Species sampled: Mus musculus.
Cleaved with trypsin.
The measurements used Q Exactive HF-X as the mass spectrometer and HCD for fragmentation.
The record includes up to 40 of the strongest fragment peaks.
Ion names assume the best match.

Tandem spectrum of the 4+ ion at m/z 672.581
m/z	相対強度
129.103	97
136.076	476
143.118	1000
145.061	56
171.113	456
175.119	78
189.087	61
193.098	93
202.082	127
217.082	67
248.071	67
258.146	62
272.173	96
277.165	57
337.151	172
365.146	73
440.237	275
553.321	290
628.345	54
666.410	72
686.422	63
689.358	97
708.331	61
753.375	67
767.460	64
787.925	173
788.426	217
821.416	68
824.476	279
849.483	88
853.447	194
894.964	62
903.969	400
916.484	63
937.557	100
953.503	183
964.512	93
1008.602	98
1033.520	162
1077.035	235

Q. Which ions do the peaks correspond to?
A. 175.119 y1 +R, 440.237 y4 +GHA, 553.321 y5 +I, 277.165 y5++, 666.410 y6 +I, 767.460 y7 +T, 824.476 y8 +G, 937.557 y9 +I, 1008.602 y10 +A, 787.925 y16++, 853.447 y17++ +M, 903.969 y18++ +T, 953.503 y19++ +V, 1033.520 y20++ +C(cam), 1077.035 y21++ +S, 171.113 b2 +AV, 258.146 b3 +S, 894.964 y18-H2O++, 143.118 a2, 145.061 int(SG), 202.082 int(SGG), 248.071 int(SC(cam)), 365.146 int(SGGY), 136.076 immonium Y, 788.426 y16++ iso1

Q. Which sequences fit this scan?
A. {"AVSGGYSC(cam)VTMGGDHSLAIGTIIGHAR": "99%"}

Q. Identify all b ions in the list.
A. b2 and b3.

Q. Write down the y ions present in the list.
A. y1, y4, y5, y6, y7, y8, y9, y10, y16, y17, y18, y19, y20 and y21.

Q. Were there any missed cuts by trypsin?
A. No missed sites.

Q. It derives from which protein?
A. Arginase-2, mitochondrial (Arg2, O08691), residues 106 to 132.